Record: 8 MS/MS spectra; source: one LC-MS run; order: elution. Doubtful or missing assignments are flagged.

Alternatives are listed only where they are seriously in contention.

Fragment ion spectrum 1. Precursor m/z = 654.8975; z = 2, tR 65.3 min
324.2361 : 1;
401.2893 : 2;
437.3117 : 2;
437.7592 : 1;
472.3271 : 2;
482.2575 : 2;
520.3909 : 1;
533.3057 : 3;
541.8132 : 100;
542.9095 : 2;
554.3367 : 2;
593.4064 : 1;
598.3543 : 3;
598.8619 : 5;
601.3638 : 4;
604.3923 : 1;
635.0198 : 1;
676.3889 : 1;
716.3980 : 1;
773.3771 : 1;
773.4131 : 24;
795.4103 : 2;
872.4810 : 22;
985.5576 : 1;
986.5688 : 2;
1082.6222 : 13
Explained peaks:
401.2893,y3 +LIR
472.3271,y4 +A
601.3638,y5 +E
716.3980,y6 +D
773.4131,y7 +G
872.4810,y8 +V
985.5576,y9 +L
1082.6222,y10 +P
541.8132,y10(2+)
598.3543,y11(2+) +L
437.3117,b4
593.4064,b6 +VG
533.3057,y10-NH3(2+)
482.2575,int PLVGD
Potential peptides:
1. LLPLVGDEALIR	99%
Formula: C60H105N15O17 | Cleavages seen: 9 of 11 | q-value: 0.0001 | Protein: Glycogen phosphorylase, brain form (PYGB, Q3B7M9)

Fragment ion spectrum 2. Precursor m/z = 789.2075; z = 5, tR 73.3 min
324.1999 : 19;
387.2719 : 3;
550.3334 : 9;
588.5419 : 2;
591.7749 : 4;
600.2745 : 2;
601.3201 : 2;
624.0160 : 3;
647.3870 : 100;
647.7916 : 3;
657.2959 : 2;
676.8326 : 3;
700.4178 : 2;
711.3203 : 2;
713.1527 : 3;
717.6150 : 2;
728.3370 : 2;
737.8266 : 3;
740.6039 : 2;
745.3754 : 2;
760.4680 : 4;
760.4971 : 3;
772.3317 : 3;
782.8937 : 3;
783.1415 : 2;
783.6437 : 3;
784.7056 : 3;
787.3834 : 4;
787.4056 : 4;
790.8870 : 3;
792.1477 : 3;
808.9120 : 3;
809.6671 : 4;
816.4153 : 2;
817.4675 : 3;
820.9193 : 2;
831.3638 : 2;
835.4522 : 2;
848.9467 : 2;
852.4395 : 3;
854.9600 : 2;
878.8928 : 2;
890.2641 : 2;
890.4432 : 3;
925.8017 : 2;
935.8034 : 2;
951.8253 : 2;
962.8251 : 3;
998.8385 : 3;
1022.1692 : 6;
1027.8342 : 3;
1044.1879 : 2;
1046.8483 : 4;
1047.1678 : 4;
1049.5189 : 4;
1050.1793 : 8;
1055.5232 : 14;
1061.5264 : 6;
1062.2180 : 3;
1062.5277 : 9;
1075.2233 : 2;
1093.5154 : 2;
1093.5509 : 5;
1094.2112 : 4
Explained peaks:
387.2719,y3 +VLR
550.3334,y4 +Y
647.3870,y5 +P
324.1999,y5(2+)
760.4680,y6 +I
728.3370,b7
737.8266,b14(2+)
998.8385,b27(3+)
1027.8342,b28(3+) +S
1061.5264,b29(3+) +T
878.8928,b16-NH3(2+)
Potential peptides:
1. EGFGHLSPTGNTEFWLGNEKIHLISTQSTIPYVLR	60%
2. something unlisted	40%

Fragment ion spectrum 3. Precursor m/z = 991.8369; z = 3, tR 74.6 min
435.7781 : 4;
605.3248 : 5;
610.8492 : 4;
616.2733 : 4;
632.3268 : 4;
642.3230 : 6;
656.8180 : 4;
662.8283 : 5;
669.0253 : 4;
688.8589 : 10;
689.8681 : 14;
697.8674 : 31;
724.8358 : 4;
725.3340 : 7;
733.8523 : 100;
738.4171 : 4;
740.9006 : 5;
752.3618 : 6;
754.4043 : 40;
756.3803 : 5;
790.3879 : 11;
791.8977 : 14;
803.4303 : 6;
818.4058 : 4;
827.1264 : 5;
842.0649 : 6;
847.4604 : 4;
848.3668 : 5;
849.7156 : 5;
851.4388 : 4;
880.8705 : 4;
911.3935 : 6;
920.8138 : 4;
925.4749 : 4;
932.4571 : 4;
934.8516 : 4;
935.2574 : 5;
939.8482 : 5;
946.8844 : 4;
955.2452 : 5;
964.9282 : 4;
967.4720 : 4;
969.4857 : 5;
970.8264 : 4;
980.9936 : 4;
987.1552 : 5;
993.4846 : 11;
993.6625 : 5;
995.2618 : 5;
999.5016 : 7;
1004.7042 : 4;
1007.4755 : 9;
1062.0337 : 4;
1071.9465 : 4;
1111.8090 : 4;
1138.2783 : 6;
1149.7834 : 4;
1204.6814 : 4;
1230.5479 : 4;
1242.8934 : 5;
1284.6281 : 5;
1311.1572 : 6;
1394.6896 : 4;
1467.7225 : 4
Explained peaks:
605.3248,y6
752.3618,y7 +M(+15.99)
851.4388,y8 +V
656.8180,y12(2+)
733.8523,y14(2+) +PG
790.3879,y15(2+) +L
818.4058,b7
697.8674,b12(2+)
754.4043,b13(2+) +L
1062.0337,b19(2+)
1284.6281,b23(2+)
724.8358,y14-H2O(2+)
725.3340,y14-NH3(2+)
632.3268,b11-H2O(2+)
688.8589,b12-H2O(2+)
616.2733,int PGQDAF
Potential peptides:
1. AEILFDESKFTLLPGQDAFVM(+15.99)AQTGTK	90%
Formula: C134H209N31O43S | Cleavages seen: 8 of 26 | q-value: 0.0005 | Protein: Integrin subunit alpha M (ITGAM, A0AAA9TSI5)

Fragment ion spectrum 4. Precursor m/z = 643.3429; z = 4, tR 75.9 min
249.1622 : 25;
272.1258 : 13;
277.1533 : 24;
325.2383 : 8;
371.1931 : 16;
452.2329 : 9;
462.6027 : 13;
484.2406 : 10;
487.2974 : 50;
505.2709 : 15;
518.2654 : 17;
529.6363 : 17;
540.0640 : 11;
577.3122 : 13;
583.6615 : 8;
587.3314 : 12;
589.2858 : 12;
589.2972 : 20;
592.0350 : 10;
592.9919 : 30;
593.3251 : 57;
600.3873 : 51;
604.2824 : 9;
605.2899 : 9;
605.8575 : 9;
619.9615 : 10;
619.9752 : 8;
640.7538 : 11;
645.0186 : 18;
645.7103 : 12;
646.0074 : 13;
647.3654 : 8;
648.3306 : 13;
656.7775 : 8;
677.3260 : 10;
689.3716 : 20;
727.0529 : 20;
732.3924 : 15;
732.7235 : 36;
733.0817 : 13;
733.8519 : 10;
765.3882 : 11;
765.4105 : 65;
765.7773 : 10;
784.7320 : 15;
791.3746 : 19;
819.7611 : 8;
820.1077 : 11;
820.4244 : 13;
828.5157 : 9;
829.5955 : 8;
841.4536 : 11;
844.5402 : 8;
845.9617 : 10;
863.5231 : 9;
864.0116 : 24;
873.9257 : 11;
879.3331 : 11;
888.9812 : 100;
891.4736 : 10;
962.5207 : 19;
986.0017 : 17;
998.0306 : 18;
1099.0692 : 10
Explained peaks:
487.2974,y4
600.3873,y5 +I
888.9812,y16(2+)
592.9919,y16(3+)
962.5207,y17(2+) +F
998.0306,y18(2+) +A
689.3716,y19(3+) +A
732.3924,y20(3+) +E
765.4105,y21(3+) +V
819.7611,y22(3+) +Y
277.1533,b2 +LY
505.2709,b4 +VE
891.4736,b8
619.9752,b17(3+)
986.0017,b18(2+) +L
249.1622,a2
272.1258,int EAA
371.1931,int VEAA
593.3251,y16(3+) M+1
732.7235,y20(3+) M+1
Potential peptides:
1. LYVEAAFPGDSKHVVEDLIAQIR	99%
Formula: C117H184N30O35 | Cleavages seen: 11 of 22 | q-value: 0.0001 | Protein: Neprilysin (MME, E1BPL8)

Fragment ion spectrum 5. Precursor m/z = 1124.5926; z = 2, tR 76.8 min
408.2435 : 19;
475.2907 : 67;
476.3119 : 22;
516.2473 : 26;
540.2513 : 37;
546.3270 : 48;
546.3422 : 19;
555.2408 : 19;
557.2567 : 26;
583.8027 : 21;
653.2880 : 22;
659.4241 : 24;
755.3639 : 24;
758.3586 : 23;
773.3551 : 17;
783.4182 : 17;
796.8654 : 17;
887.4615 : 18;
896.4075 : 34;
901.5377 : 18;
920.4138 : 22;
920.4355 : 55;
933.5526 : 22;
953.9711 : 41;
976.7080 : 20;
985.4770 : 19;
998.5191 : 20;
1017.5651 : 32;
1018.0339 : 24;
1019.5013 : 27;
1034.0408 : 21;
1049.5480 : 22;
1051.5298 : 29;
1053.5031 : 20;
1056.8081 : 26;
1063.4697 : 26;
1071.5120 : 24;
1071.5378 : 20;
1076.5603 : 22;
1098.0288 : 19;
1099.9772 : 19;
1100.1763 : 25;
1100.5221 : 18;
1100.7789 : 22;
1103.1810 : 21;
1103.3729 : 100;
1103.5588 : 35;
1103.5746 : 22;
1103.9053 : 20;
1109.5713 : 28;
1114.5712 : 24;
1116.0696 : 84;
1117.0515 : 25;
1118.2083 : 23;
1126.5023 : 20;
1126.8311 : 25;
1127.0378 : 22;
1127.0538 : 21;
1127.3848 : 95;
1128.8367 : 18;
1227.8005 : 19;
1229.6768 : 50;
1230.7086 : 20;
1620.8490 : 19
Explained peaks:
475.2907,y4
546.3270,y5 +A
901.5377,y8 +ELL
1229.6768,y11 +AQE
1620.8490,y14 +EYV
920.4355,b8
1019.5013,b9 +V
887.4615,y16-NH3(2+)
1116.0696,prec-NH3(2+)
Potential peptides:
1. ITDQGLEYVAQEELLALQSK	90%
Formula: C99H162N24O35 | Cleavages seen: 6 of 19 | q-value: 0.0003 | Protein: Lipopolysaccharide-binding protein (LBP, Q2TBI0)

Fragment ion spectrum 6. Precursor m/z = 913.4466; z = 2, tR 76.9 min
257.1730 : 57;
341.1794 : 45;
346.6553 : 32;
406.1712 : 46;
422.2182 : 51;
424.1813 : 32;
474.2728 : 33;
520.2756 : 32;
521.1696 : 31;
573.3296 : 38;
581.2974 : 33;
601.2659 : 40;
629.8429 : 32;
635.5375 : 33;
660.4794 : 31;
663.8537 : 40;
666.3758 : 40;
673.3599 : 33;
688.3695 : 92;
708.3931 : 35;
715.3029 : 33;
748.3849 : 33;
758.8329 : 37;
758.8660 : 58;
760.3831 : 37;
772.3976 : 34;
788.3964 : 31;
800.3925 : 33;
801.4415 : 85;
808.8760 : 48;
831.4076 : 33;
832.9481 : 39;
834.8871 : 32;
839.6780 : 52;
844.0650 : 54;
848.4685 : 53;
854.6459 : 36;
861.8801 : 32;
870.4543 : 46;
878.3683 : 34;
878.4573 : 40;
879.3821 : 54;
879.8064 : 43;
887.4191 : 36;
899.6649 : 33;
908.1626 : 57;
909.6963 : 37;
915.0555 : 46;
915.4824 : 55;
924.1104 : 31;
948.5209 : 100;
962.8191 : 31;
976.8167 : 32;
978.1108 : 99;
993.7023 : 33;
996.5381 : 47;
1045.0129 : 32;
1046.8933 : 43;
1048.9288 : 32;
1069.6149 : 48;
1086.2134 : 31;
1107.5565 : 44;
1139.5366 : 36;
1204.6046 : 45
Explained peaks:
474.2728,y4
573.3296,y5 +V
688.3695,y6 +D
801.4415,y7 +L
948.5209,y8 +F
758.8660,y13(2+)
601.2659,b6
715.3029,b7 +N
878.3683,b8 +Y
Potential peptides:
1. (-17.03)-QVVSGM(+15.99)NYFLDVELGR	99%
Formula: C81H124N20O26S | Cleavages seen: 8 of 15 | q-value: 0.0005 | Protein: Cystatin-C (CST3, P01035)

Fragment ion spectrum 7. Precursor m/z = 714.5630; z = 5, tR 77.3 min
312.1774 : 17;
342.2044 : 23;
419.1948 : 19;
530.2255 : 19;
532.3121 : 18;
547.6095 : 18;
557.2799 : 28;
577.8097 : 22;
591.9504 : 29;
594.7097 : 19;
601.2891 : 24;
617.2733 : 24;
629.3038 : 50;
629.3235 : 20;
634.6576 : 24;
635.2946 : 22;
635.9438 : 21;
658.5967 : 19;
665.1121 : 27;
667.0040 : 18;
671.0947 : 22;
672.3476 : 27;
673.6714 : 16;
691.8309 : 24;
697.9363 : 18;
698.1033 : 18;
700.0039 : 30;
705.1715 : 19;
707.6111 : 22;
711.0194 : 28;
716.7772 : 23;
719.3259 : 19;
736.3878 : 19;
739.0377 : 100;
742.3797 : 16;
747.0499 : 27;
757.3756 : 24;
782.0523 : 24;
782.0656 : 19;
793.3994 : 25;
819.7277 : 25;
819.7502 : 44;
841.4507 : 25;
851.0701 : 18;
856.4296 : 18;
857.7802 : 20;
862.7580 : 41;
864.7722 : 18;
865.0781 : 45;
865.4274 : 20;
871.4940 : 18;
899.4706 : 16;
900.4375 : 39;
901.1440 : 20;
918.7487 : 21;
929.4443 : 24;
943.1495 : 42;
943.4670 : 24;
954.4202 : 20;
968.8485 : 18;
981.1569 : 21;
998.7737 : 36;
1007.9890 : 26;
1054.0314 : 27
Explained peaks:
719.3259,y6
547.6095,y14(3+)
1007.9890,y17(2+) +LNM(+15.99)
739.0377,y19(3+) +SL
943.1495,y24(3+)
530.2255,b4
629.3038,b5 +V
742.3797,b6 +L
557.2799,b9(2+) +ELE
Potential peptides:
1. HTYQVLELELQSLLNM(+15.99)KEALEHTLEETNAR	90%
Formula: C154H250N42O53S | Cleavages seen: 8 of 29 | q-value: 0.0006 | Protein: Keratin, type I cytoskeletal 20 (KRT20, A6QQQ9)

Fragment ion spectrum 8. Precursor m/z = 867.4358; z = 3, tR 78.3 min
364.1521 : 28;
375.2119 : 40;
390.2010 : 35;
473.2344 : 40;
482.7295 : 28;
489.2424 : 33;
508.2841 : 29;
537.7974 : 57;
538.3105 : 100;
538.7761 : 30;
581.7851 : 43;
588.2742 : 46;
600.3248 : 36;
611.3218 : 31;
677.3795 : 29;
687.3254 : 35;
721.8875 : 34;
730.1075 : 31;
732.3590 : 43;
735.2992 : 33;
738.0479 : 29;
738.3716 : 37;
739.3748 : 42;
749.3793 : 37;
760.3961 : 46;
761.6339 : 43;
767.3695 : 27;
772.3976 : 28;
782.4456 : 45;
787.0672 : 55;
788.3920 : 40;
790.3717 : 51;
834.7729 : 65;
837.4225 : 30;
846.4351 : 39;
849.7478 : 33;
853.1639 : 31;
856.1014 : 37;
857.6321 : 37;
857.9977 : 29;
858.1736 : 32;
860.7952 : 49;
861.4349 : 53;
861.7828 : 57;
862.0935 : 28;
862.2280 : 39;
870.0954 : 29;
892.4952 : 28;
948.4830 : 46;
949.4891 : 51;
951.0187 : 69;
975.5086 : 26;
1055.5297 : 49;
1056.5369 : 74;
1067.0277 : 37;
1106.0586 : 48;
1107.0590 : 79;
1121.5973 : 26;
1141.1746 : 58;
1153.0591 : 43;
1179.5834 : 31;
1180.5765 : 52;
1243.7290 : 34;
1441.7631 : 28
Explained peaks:
375.2119,y6(2+)
537.7974,y9(2+) +PLD
611.3218,y10(2+) +F
948.4830,y16(2+)
1055.5297,y18(2+) +DV
1106.0586,y19(2+) +T
1179.5834,y20(2+) +F
390.2010,b3 +ELF
846.4351,y7-H2O
473.2344,b4-H2O
588.2742,b5-H2O
687.3254,b6-H2O
861.4349,prec-H2O(3+)
364.1521,int FTD
Potential peptides:
1. ELFTDVDNFGIQFPLDLDVKM(+15.99)K	90%
Formula: C119H182N26O37S | Cleavages seen: 7 of 21 | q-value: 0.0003 | Protein: Phospholipid scramblase 2 (PLSCR2, Q3ZBG9)

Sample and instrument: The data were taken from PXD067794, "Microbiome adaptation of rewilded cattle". The sample originates from Bos taurus. Sample details: material: feces; setting: rewilded free-ranging herd, forest and coastal foraging; extract: microbial cell protein, in-gel tryptic digest. Peptides were generated by digestion with trypsin. Spectra were acquired on timsTOF Pro.